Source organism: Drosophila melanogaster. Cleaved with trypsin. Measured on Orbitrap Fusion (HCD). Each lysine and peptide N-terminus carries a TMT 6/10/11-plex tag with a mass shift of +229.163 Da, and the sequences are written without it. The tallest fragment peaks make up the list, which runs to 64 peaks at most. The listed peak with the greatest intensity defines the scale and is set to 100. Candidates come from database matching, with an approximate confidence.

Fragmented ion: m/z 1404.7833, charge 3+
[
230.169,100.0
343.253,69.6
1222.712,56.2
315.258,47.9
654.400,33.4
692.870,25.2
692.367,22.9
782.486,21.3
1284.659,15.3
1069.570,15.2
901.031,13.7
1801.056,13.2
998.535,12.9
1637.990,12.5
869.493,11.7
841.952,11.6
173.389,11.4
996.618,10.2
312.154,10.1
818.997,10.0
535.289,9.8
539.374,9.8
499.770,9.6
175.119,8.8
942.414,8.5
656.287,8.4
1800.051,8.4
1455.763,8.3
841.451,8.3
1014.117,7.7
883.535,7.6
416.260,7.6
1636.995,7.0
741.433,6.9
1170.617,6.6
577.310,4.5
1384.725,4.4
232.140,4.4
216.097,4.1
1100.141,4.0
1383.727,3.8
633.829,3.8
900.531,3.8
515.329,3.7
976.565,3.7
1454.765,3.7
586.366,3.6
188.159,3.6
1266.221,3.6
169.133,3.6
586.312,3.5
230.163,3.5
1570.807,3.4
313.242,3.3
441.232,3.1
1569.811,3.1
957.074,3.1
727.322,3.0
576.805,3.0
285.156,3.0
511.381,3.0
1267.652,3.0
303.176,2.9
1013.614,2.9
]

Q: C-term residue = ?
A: R, arginine.

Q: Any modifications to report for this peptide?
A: No modifications to list.

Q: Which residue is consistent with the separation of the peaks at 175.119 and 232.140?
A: Difference 57.021, in line with glycine (G) (residue mass 57.021).

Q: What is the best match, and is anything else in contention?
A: IPVDSQEATNVANIYAVGDIIYGKPELTPVAVLAGR
Posterior probability: 0.99

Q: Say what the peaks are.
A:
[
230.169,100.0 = intact tag
343.253,69.6 = b1
1222.712,56.2 = y12
315.258,47.9 = a1
654.400,33.4 = b4
692.870,25.2 = ?
692.367,22.9 = ?
782.486,21.3 = y8
1284.659,15.3 = b10
1069.570,15.2 = b8
901.031,13.7 = ?
1801.056,13.2 = y15 isotope
998.535,12.9 = b7
1637.990,12.5 = y14 isotope
869.493,11.7 = b6
841.952,11.6 = ?
173.389,11.4 = ?
996.618,10.2 = y10
312.154,10.1 = int. PVD
818.997,10.0 = y14++
535.289,9.8 = ?
539.374,9.8 = b3
499.770,9.6 = ?
175.119,8.8 = y1
942.414,8.5 = ?
656.287,8.4 = int. PVDSQE
1800.051,8.4 = y15
1455.763,8.3 = ?
841.451,8.3 = ?
1014.117,7.7 = ?
883.535,7.6 = y9
416.260,7.6 = y4
1636.995,7.0 = y14
741.433,6.9 = b5
1170.617,6.6 = b9
577.310,4.5 = ?
1384.725,4.4 = b11 isotope
232.140,4.4 = y2
216.097,4.1 = int. SQ
1100.141,4.0 = ?
1383.727,3.8 = b11
633.829,3.8 = ?
900.531,3.8 = y15++
515.329,3.7 = y5
976.565,3.7 = ?
1454.765,3.7 = b12
586.366,3.6 = y6
188.159,3.6 = ?
1266.221,3.6 = y22++
169.133,3.6 = ?
586.312,3.5 = ?
230.163,3.5 = ?
1570.807,3.4 = ?
313.242,3.3 = ?
441.232,3.1 = int. PELT
1569.811,3.1 = ?
957.074,3.1 = y16++
727.322,3.0 = ?
576.805,3.0 = ?
285.156,3.0 = int. NVA
511.381,3.0 = a3
1267.652,3.0 = ?
303.176,2.9 = y3
1013.614,2.9 = y17++
]

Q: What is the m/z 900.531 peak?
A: The signal at m/z 900.531 is annotated y15++: the last 15 residues (YGKPELTPVAVLAGR), charge 2+.

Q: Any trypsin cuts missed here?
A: None present.

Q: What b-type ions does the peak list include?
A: b1, b3, b4, b5, b6, b7, b8, b9, b10, b11 and b12.

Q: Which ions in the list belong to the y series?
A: y1, y2, y3, y4, y5, y6, y8, y9, y10, y12, y14, y15, y16, y17 and y22.